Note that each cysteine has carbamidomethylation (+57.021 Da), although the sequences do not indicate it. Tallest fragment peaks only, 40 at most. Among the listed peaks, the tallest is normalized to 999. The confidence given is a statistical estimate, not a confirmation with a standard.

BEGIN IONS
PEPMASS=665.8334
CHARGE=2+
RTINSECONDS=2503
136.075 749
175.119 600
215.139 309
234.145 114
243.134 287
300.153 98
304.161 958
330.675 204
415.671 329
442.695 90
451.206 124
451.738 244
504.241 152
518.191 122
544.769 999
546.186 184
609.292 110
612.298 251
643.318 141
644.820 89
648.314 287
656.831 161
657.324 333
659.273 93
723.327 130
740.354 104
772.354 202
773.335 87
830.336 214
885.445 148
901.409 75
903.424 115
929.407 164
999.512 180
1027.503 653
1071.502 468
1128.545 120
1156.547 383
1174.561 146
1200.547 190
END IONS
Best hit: LEGELERAEER (99%)
Mods: none
Monoisotopic mass: 1329.6525 Da
Taxon: Homo sapiens
Measured neutral mass: 1329.652 Da
Stretches of unproven order: L5-E6, A8-E9
Annotated peaks: 175.119 (y1+) | 215.139 (a2+) | 243.134 (b2+) | 300.153 (b3+) | 304.161 (y2+) | 330.675 (y5++) | 451.738 (y7++) | 504.241 (y4+) | 544.769 (y9++) | 609.292 (y10++) | 643.318 (y5-NH3+) | 656.831 (prec-H2O++) | 657.324 (prec-NH3++) | 772.354 (y6-NH3+) | 885.445 (y7-NH3+) | 999.512 (a9+) | 1027.503 (b9+) | 1071.502 (y9-NH3+) | 1128.545 (a10+) | 1156.547 (b10+) | 1200.547 (y10-NH3+)

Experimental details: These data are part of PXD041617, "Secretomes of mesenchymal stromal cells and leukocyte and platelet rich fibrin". Species of origin: Homo sapiens. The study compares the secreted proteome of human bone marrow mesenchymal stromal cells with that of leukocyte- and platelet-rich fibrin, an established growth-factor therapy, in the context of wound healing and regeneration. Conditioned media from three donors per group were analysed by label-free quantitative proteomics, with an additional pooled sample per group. Conditions of this sample: material: L-PRF conditioned medium; extract: conditioned medium, 3 kDa ultrafiltration. The digestion used trypsin. Run on LTQ Orbitrap Elite, fragmented with HCD.